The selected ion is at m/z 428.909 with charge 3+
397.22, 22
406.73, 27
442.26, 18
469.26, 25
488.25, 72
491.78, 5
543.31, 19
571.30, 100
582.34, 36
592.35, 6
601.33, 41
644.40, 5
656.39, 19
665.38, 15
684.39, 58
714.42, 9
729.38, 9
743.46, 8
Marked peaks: 488.25 y4; 601.33 y5; 714.42 y6; 442.26 b3; 571.30 b4; 684.39 b5; 543.31 a4; 656.39 a5
Top candidate: RWVEILSEPR, 0.90
Modified residues: none
Intensity explained: 68%
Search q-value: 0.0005
Residues whose order the peaks leave open: R1-V3, S7-R10

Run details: Biological source: Arabidopsis thaliana. Sample details: strain: Col-0; time: 2.5 weeks growth; medium: soil, 16 hour photoperiod. Proteins were cut into peptides with trypsin. Acquisition instrument: Q Exactive.